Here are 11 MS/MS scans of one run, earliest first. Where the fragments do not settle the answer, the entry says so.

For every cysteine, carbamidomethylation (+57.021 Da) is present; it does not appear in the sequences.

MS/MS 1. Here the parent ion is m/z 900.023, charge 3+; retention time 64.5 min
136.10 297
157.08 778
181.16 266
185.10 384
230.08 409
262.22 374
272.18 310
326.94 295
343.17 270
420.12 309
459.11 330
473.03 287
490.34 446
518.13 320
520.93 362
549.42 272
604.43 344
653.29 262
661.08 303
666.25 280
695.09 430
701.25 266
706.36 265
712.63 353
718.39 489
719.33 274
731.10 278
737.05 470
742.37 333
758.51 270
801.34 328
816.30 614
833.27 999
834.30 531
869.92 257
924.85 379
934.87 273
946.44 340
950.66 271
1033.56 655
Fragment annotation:
y2: 262.22
y4: 490.34
y5: 604.43
y6: 718.39
y8: 946.44
y9: 1033.56
b2: 185.10
b3: 272.18
y6-NH3: 701.25
a2: 157.08
y7 or b15^2+: 833.27
y6 M+1: 719.33
Best candidate: ALSCGDEESEEDNNDSIDNNNNDK
P(correct): 0.90

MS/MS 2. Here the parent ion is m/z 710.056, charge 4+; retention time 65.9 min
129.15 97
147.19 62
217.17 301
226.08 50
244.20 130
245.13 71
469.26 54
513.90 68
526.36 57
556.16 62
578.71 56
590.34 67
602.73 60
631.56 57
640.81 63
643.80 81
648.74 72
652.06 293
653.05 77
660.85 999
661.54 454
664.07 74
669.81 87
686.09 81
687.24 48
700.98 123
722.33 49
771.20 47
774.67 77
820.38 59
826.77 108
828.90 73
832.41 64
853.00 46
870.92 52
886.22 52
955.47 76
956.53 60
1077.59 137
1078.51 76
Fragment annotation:
y1: 147.19
y4: 526.36
y7: 886.22
b5: 590.34
y1-H2O: 129.15
y8-H3PO4: 955.47
a2: 217.17
Best candidate: MLETDHSRNDNLDDKS(ph)TVCYSEK
P(correct): 0.50
Competing matches: MLETDHSRNDNLDDKST(ph)VCYSEK - 0.25; MLETDHSRNDNLDDKSTVCYS(ph)EK - 0.05

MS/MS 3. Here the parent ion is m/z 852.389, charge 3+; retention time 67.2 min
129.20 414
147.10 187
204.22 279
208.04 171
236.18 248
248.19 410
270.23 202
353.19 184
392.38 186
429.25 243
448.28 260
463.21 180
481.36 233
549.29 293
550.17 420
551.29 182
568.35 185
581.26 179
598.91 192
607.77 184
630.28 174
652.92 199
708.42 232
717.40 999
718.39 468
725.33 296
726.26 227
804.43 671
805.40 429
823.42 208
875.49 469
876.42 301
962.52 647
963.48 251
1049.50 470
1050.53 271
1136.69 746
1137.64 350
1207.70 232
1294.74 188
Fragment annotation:
y1: 147.10
y2: 248.19
y4: 448.28
y5: 549.29
y7: 717.40
y8: 804.43
y9: 875.49
y10: 962.52
y11: 1049.50
y12: 1136.69
y13: 1207.70
y14: 1294.74
y17^2+: 823.42
b4: 429.25
b6: 630.28
y1-H2O: 129.20
b7-H2O: 725.33
b18-H3PO4^3+: 581.26
y7 M+1: 718.39
y8 M+1: 805.40
y11 M+1: 1050.53
y12 M+1: 1137.64
Best candidate: DGKKSNLS(ph)S(ph)PSSASSSASPATTVTK
P(correct): 0.30
Competing matches: DGKKS(ph)NLSS(ph)PSSASSSASPATTVTK - 0.20; DGKKSNLSS(ph)PS(ph)SASSSASPATTVTK - 0.15; DGKKS(ph)NLS(ph)SPSSASSSASPATTVTK - 0.05

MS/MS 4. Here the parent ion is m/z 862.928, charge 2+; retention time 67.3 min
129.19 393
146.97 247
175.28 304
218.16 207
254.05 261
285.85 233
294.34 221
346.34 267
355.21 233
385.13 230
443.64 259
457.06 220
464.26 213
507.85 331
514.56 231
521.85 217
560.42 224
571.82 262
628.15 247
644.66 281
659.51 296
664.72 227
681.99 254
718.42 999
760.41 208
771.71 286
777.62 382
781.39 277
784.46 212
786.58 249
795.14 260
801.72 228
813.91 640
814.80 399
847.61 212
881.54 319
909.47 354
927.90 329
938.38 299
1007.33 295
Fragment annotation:
y1: 146.97
y2: 218.16
y4: 346.34
y8: 718.42
b8: 781.39
b10: 1007.33
y1-H2O: 129.19
b3-NH3: 254.05
b4-NH3: 355.21
b10-H3PO4: 909.47
parent-H3PO4^2+: 813.91
Best candidate: GGRTAS(ph)GNIIPSSTGAAK
P(correct): 0.55
Competing matches: GGRT(ph)ASGNIIPSSTGAAK - 0.15; GGRTASGNIIPS(ph)STGAAK - 0.10

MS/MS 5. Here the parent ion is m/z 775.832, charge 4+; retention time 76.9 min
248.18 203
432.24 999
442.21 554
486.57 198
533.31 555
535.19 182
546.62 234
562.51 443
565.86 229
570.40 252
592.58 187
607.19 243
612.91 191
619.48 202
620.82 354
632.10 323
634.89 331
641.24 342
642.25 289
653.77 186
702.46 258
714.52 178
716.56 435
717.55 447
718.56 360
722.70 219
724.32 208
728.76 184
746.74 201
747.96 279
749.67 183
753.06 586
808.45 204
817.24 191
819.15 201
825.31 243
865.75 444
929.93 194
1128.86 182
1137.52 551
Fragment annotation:
y2: 248.18
y4: 432.24
y5: 533.31
b4: 442.21
b6: 641.24
b11^2+: 634.89
b12^2+: 716.56
y13-H3PO4^2+: 728.76
b14-H3PO4^2+: 808.45
b15-H3PO4^2+: 865.75
b16-H3PO4^2+: 929.93
Best candidate: RVADAQIQRETYDS(ph)NES(ph)DDDVTPSTK
P(correct): 0.50
Competing matches: RVADAQIQRETYDS(ph)NESDDDVT(ph)PSTK - 0.30; RVADAQIQRETYDSNES(ph)DDDVT(ph)PSTK - 0.10

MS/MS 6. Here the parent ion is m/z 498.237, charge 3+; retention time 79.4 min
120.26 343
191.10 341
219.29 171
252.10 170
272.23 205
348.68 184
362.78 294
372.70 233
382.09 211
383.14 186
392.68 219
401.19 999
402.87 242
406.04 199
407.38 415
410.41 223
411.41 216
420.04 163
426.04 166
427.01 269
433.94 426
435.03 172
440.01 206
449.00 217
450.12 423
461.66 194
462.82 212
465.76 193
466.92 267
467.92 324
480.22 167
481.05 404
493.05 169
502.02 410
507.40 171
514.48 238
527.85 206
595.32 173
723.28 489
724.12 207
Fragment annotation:
y3: 450.12
y4: 507.40
y6: 723.28
a2: 191.10
parent-H3PO4^3+: 465.76
y6 M+1: 724.12
Best candidate: FASSS(ph)PISEGFRK
P(correct): 0.75
Competing matches: FAS(ph)SSPISEGFRK - 0.10; FASS(ph)SPISEGFRK - 0.10

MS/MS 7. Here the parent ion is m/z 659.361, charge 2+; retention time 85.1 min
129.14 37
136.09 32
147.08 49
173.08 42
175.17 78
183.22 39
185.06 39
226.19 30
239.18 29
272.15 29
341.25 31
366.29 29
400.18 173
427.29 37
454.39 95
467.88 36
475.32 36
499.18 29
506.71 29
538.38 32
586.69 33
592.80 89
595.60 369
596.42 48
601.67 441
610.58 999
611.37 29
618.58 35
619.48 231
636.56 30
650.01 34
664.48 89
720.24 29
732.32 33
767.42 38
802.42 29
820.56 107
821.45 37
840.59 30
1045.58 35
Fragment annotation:
y1: 175.17
y3: 400.18
y6: 767.42
b3: 341.25
b4: 454.39
b6: 664.48
b8-H3PO4: 820.56
b10-H3PO4: 1045.58
a1: 129.14
a6: 636.56
parent-H3PO4^2+: 610.58
b8-H3PO4 M+1: 821.45
Best candidate: RLAIPISS(ph)PQR
P(correct): 0.85
Competing matches: RLAIPIS(ph)SPQR - 0.15

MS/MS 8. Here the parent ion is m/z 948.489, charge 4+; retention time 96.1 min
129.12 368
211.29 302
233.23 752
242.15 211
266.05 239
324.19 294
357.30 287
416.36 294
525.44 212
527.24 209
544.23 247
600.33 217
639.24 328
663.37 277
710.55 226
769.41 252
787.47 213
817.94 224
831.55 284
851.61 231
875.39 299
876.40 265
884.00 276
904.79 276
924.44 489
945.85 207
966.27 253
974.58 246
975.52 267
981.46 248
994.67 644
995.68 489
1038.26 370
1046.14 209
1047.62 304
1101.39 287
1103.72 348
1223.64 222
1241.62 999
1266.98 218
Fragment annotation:
y3: 357.30
b7: 769.41
b9: 994.67
b18^2+: 875.39
b22^2+: 1101.39
b26^3+: 904.79
y1-H2O: 129.12
y2-H2O: 242.15
y5-H3PO4: 525.44
y6-H3PO4: 639.24
y7-H3PO4: 710.55
y13-H3PO4^2+: 663.37
a2: 233.23
parent-H3PO4^4+: 924.44
b9 M+1: 995.68
Best candidate: FIPSRPAPKPPSSASASAPIIKS(ph)PVM(ox)NSAANVS(ph)PLK
P(correct): 0.20
Competing matches: FIPSRPAPKPPSS(ph)ASASAPIIKSPVM(ox)NSAANVS(ph)PLK - 0.20; FIPSRPAPKPPSSAS(ph)ASAPIIKSPVM(ox)NSAANVS(ph)PLK - 0.20; FIPSRPAPKPPS(ph)SASASAPIIKSPVM(ox)NSAANVS(ph)PLK - 0.20

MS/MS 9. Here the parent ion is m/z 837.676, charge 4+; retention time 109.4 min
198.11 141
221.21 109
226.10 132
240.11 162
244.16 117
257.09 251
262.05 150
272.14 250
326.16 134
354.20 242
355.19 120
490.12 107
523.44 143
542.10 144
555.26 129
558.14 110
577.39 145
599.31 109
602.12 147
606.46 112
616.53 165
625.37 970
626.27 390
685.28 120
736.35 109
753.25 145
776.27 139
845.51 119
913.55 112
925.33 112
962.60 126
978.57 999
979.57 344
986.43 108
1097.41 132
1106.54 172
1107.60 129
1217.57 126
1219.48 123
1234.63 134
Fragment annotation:
y2: 272.14
y5: 625.37
y6: 753.25
y8: 978.57
y9: 1106.54
y10: 1234.63
b4^2+: 221.21
b8: 845.51
y6-NH3: 736.35
y10-NH3: 1217.57
b2-H2O: 198.11
b3-H2O: 326.16
y5 M+1: 626.27
y8 M+1: 979.57
y9 M+1: 1107.60
Best candidate: NTQPVASFNPSLPTFQQQQQQPQQPQQPR
P(correct): 0.90

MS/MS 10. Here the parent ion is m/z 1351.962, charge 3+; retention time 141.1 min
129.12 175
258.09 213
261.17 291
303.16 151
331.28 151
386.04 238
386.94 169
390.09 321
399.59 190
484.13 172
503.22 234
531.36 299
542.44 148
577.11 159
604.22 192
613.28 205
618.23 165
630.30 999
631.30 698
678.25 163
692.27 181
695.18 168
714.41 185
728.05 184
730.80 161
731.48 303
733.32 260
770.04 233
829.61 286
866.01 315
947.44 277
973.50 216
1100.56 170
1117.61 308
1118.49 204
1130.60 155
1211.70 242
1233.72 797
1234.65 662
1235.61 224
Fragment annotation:
y5: 630.30
y8: 973.50
y10: 1233.72
b9: 947.44
b13^2+: 692.27
y1-H2O: 129.12
y5-NH3: 613.28
y6-NH3: 714.41
b11-H3PO4: 1117.61
y2-NH3 or y4-H2O^2+: 258.09
y6 or y12^2+: 731.48
b11-H3PO4 M+1: 1118.49
y10 M+1: 1234.65
Best candidate: ITSGSEDKEST(ph)PATFITGGDAFNSVDIPYELTPEEQK
P(correct): 0.25
Competing matches: ITSGSEDKESTPATFITGGDAFNS(ph)VDIPYELTPEEQK - 0.10; ITSGSEDKES(ph)TPATFITGGDAFNSVDIPYELTPEEQK - 0.10

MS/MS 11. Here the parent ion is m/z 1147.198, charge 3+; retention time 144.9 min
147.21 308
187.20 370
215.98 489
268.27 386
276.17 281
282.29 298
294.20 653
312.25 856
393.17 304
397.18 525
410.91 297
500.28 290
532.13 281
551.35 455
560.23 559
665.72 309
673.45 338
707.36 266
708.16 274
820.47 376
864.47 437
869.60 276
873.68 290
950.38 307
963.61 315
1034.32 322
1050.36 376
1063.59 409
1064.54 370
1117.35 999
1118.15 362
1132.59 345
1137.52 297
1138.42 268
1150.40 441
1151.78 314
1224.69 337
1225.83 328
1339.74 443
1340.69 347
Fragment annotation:
y1: 147.21
y2: 294.20
y3: 393.17
y5: 551.35
b3: 282.29
b6: 673.45
b7: 820.47
b7^2+: 410.91
b10: 1063.59
y8-H3PO4: 864.47
y9-H3PO4: 963.61
y12-H3PO4: 1224.69
b11-H2O: 1132.59
y2-H2O or y5^2+: 276.17
y11-H3PO4 or b22-H2O^2+: 1137.52
y12-H3PO4 M+1: 1225.83
Best candidate: IPAVEYFGGESPVDVQSQVDSSSVS(ph)EDSAVFK
P(correct): 0.70
Competing matches: IPAVEYFGGESPVDVQSQVDSSSVSEDS(ph)AVFK - 0.15

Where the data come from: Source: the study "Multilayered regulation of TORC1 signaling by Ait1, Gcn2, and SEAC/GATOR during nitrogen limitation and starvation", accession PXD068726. The sample was prepared from Saccharomyces cerevisiae. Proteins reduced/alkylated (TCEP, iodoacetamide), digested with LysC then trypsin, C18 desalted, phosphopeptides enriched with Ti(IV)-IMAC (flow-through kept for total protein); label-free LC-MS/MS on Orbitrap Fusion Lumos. Proteins were proteolysed with trypsin. The mass spectrometer was Orbitrap Fusion Lumos. Fragment masses are of low resolution, good to about 0.5 m/z.